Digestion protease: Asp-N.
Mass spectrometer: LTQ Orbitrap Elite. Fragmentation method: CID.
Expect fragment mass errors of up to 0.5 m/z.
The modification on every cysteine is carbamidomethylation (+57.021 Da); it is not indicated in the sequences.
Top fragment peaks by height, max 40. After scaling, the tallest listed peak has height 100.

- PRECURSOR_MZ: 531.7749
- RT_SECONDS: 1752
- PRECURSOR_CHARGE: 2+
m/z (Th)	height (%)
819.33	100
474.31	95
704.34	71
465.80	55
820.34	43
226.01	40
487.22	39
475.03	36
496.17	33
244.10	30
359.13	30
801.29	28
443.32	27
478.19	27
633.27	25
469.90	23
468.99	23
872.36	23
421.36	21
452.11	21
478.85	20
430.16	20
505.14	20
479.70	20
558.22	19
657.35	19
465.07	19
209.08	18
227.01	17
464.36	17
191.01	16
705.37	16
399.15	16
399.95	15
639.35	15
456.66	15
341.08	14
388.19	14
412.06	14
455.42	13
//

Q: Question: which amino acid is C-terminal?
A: Alanine (A).

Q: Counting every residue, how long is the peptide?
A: 11 residues in total.

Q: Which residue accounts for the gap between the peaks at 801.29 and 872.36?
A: The difference is 71.07, which corresponds to alanine (A), residue mass 71.04.

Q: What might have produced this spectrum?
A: DKDAKVGSATA (prob. 99%)

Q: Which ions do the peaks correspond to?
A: 191.01 y2, 505.14 y6, 633.27 y7, 704.34 y8, 819.33 y9, 474.31 y10^2, 244.10 b2, 359.13 b3, 430.16 b4, 558.22 b5, 657.35 b6, 801.29 b8, 872.36 b9, 226.01 b2-18, 341.08 b3-18, 412.06 b4-18, 639.35 b6-18, 487.22 b10^2 or y6-18, 705.37 y8 M+1, 820.34 y9 M+1

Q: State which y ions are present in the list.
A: y2, y6, y7, y8, y9 and y10.

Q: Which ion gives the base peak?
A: m/z 819.33 is labelled y9, which refers to the last 9 residues (DAKVGSATA), charge 1+.

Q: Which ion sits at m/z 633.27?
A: m/z: 633.27 | Ion: y7 | Description: the last 7 residues (KVGSATA), charge 1+